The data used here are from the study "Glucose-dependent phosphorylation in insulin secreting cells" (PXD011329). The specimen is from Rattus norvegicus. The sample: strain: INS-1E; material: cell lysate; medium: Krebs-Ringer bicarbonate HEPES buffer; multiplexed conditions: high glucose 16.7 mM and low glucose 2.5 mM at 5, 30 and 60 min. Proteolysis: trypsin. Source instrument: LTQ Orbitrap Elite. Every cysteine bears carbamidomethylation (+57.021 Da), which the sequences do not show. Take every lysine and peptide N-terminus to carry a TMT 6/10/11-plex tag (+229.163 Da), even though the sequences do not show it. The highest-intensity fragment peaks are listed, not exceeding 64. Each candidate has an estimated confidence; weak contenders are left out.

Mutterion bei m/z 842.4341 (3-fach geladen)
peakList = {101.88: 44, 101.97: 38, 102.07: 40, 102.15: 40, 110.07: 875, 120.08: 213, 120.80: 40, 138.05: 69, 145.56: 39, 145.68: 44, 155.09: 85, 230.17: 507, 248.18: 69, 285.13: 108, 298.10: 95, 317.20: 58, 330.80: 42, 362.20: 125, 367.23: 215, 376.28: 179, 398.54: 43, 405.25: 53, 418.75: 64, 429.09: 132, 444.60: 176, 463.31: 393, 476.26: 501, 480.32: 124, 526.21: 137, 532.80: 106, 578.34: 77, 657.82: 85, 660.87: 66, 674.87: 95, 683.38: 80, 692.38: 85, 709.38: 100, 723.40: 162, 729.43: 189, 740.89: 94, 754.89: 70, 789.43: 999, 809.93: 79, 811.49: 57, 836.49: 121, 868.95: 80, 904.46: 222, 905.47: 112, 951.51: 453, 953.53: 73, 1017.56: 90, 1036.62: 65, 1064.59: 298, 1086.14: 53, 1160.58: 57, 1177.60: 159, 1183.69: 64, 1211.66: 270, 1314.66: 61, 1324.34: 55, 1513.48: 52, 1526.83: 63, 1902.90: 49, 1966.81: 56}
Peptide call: HLNEIDLFHCIDPNDSK
P(correct): 99%
Modifications: only the fixed ones
Theoretical neutral mass: 2524.2786 Da
Intensity explained: 71%
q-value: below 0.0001
From protein: Prostaglandin E synthase 3 (Ptges3, P83868)
Location: 49-65
Taxon: Rattus norvegicus
Measured neutral mass: 2524.280 Da
Stretches of unproven order: N3-E4
Fragment annotation: y1 376.28; y2 463.31; y3 578.34; y4 692.38; y5 789.43; y6 904.46; y9++ 657.82; b1 367.23; b2 480.32; b4 723.40; b4++ 362.20; b5 836.49; b5++ 418.75; b6 951.51; b6++ 476.26; b7 1064.59; b7++ 532.80; b8 1211.66; b9++ 674.87; b10++ 754.89; b12++ 868.95; internal FH 285.13; internal HC 298.10; internal HCID 526.21; Imm-H 110.07; Imm-F 120.08; tag ion 230.17